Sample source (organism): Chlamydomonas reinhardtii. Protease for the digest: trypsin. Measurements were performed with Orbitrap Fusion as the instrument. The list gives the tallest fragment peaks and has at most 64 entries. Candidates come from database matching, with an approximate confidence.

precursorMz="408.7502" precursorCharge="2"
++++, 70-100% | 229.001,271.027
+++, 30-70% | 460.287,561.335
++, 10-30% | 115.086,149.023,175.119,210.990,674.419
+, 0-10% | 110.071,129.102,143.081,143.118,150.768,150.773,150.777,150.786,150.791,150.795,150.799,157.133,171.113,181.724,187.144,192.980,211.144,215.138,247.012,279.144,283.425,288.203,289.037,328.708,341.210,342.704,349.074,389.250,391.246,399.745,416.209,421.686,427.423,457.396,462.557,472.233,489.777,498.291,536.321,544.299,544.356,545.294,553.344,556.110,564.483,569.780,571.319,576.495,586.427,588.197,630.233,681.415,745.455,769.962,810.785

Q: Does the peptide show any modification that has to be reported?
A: No, nothing to report.

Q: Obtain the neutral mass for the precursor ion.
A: By the relation M = (m/z − 1.00728) × 2, M is 815.486 Da.

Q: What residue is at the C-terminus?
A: Arginine, written R.

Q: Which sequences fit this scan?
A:
1. AALTALTR [0.99]

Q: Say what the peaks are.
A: {"y1": 175.119, "y3": 389.250, "y4": 460.287, "y5": 561.335, "y6": 674.419, "y7": 745.455, "b2": 143.081, "y6-H2O++": 328.708, "a2": 115.086, "prec-H2O++": 399.745}

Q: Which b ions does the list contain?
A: b2.

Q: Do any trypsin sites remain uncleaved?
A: It has none.

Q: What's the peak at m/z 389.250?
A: The ion y3 gives the peak at m/z 389.250; it corresponds to the last 3 residues (LTR), charge 1+.